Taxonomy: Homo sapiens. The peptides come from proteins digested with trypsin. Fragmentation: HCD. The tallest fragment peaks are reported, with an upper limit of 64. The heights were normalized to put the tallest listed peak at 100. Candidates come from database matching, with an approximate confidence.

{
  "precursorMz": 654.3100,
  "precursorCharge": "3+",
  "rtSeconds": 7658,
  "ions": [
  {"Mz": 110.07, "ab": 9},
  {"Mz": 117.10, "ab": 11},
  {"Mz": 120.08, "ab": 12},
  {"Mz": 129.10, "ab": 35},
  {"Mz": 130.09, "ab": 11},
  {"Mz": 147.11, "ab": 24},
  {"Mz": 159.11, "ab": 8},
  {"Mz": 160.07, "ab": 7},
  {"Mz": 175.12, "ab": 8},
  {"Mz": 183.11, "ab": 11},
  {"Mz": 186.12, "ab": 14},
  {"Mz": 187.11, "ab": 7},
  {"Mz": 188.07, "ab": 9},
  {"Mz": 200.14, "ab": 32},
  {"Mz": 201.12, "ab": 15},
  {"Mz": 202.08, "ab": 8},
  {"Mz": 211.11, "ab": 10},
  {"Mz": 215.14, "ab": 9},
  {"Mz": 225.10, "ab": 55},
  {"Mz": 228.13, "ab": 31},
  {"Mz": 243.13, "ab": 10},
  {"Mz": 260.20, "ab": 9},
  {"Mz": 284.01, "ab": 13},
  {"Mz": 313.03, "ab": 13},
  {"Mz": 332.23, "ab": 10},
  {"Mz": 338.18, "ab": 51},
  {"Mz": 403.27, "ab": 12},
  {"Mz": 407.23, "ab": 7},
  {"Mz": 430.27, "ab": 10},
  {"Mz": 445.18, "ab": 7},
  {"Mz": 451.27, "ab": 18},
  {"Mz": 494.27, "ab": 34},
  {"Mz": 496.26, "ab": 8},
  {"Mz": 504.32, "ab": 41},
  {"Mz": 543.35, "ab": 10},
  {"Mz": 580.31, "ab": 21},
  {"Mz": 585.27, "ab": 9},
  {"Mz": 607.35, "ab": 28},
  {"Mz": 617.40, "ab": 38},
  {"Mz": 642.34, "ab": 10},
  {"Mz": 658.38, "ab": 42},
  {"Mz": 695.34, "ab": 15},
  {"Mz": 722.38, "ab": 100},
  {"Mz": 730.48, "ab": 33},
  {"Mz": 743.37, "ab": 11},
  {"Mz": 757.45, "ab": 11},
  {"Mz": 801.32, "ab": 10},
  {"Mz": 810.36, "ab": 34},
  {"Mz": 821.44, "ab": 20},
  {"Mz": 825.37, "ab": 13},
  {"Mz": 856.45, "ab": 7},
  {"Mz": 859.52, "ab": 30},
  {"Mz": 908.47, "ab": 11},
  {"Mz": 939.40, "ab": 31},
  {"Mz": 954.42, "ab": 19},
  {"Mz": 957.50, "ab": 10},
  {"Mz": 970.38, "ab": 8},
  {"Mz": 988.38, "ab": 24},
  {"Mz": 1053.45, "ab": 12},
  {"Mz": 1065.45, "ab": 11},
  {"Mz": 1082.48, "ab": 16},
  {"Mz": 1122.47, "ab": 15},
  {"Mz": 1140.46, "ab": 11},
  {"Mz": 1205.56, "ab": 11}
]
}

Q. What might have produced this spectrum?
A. {"SHILEDDENSVDISM(ox)LK": "high, 99%"}

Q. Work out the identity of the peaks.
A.
mz,ion
110.07,immonium H
129.10,y1-H2O
130.09,y1-NH3
147.11,y1
159.11,SV-CO internal
183.11,IS-H2O internal
187.11,SV internal
201.12,IS internal
202.08,NS internal
215.14,LE-CO internal
225.10,b2
243.13,LE internal
260.20,y2
338.18,b3
407.23,y3
430.27,y4-CH4SO
451.27,b4
494.27,y4
543.35,y5-CH4SO
580.31,b5
607.35,y5
658.38,y6-CH4SO
695.34,b6
722.38,y6
757.45,y7-CH4SO
810.36,b7
821.44,y7
908.47,y8
939.40,b8
1053.45,b9
1122.47,b10-H2O

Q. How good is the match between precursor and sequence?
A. Error -0.7 ppm vs. calculated m/z 654.3105.